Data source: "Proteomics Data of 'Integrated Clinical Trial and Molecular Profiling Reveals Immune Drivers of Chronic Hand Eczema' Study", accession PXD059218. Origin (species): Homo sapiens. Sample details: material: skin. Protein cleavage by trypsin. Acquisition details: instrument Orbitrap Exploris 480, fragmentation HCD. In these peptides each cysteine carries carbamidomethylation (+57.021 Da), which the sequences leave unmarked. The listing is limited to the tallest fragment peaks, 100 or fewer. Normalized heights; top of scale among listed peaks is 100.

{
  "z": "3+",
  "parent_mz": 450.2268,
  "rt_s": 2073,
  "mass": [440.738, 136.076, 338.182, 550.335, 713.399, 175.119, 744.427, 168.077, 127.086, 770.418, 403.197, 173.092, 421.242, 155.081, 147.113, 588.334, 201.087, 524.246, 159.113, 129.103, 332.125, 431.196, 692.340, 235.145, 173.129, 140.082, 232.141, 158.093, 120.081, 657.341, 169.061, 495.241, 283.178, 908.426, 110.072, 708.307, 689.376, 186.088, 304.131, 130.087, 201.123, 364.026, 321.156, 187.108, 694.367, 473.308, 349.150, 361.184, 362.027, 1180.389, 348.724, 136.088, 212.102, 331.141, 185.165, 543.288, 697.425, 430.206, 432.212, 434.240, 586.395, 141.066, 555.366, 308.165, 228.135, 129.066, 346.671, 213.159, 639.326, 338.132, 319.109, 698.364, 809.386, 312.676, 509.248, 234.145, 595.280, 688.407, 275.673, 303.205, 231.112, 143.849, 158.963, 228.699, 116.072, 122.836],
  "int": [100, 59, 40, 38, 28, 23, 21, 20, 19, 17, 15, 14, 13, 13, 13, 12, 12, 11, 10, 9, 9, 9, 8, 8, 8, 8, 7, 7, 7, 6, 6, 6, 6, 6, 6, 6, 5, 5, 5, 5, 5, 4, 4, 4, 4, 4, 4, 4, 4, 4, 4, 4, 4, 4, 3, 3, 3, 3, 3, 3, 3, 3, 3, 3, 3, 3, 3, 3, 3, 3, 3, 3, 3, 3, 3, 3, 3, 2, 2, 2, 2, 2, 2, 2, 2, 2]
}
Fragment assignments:
mz,ion
110.072,immonium H
136.076,immonium Y
158.093,y1-17
175.119,y1
232.141,y2
346.671,y6^2
361.184,y3
524.246,y4
595.280,y5
639.326,b6-18
657.341,b6
692.340,y6
Candidates:
- YGLHVSPAYEGR 99%
Modifications: none
Precursor error: +1.1 ppm
Matched intensity: 18%
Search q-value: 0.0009
Protein's organism: Homo sapiens
Observed mass: 1347.659 Da
Order not fixed by the main ion series: Y1-S6
Likely co-fragmented peptide: QGYVIYR, charge 2, m/z 449.74; its peaks: b2 186.088, y2 338.182, b3 349.150, y4 550.335, y5 713.399, y6 770.418